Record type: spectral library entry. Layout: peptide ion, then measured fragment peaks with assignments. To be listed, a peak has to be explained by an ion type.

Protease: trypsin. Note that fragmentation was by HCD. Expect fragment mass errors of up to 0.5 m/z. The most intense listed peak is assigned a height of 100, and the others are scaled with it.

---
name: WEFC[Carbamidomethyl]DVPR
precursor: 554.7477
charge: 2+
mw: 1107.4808
peak_mz: [120.08, 157.12, 158.12, 175.14, 255.15, 272.22, 288.16, 299.18, 316.16, 354.26, 371.30, 372.22, 486.32, 487.31, 646.41, 647.37, 793.45, 922.52, 923.49]
y: [34, 4, 5, 26, 25, 49, 22, 23, 18, 4, 53, 8, 23, 8, 34, 9, 100, 44, 21]
ion: ["Imm-F", "y(1)-H2O+", "y(1)-NH3+", "y(1)+", "y(2)-NH3+", "y(2)+", "a(2)+", "b(2)-NH3+", "b(2)+", "y(3)-NH3+", "y(3)+", "y(3)+ 13C", "y(4)+", "y(4)+ 13C", "y(5)+", "y(5)+ 13C", "y(6)+", "y(7)+", "y(7)+ 13C"]
Estimated probability: 0.99